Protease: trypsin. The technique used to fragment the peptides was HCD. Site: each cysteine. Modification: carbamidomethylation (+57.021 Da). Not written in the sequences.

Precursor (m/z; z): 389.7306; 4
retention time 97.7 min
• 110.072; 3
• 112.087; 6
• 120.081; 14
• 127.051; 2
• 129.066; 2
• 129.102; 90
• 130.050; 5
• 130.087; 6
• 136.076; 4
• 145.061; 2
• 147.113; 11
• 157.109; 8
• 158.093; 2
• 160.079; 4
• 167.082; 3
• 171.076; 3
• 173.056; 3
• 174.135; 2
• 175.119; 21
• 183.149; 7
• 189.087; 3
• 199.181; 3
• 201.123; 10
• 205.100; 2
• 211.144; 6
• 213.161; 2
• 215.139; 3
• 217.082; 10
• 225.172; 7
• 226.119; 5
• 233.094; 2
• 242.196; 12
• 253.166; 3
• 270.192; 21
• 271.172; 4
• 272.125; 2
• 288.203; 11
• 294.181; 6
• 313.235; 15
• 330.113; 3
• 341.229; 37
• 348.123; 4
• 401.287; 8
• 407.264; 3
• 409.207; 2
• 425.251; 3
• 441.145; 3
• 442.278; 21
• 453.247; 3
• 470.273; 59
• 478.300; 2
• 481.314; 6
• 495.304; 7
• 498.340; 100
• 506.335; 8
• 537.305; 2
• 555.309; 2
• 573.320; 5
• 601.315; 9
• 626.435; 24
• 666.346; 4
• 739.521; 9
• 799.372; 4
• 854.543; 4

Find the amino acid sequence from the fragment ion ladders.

Given a precursor m/z of 389.7306 and a charge of 4+, the neutral mass equals 1554.893 Da.

The y series goes from the C-terminus, and its starting value is water plus a proton (19.018):
y1 175.119: +156.101 = R
y2 288.203: +113.084 = L/I
y3 401.287: +113.084 = L/I
y4 498.340: +97.053 = P
y5 626.435: +128.095 = K
y6 739.521: +113.086 = L/I
y7 854.543: +115.022 = D
From: last y ion; to: whole peptide (MH+); difference: 701.36 = a gap, not read here

b ladder (N-terminus first), start = proton (1.007):
b2 270.192: +269.185 = maybe L/I + R; order not shown
b3 341.229: +71.037 = A
b4 470.273: +129.044 = E
b5 601.315: +131.042 = M

Joining the ladders at b 601.315 and y 854.543: 101.05 = T

The steps fix [269.185 Da]AEMTDLKPLLR, where a mass stands for residues that they leave open. L = Leu or Ile.

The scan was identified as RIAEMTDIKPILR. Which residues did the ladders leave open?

269.185: RI, 269.185 by calculation
Calculated mass 1554.892 Da; observed 1554.893 Da.

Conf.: 99%
Peak labels: 175.12 -> y1, 288.20 -> y2, 401.29 -> y3, 498.34 -> y4, 626.44 -> y5, 739.52 -> y6, 854.54 -> y7, 478.30 -> y8(2+), 270.19 -> b2, 341.23 -> b3, 470.27 -> b4, 601.32 -> b5, 157.11 -> y1-H2O, 158.09 -> y1-NH3, 481.31 -> y4-NH3, 253.17 -> b2-NH3, 453.25 -> b4-NH3, 799.37 -> b7-H2O, 242.20 -> a2, 313.24 -> a3, 442.28 -> a4, 573.32 -> a5, 183.15 -> internal PI-CO, 189.09 -> internal TD-CO, 205.10 -> internal MT-CO, 211.14 -> internal PI, 217.08 -> internal TD, 233.09 -> internal MT, 330.11 -> internal MTD-H2O, 348.12 -> internal MTD, 112.09 -> immonium R-NH3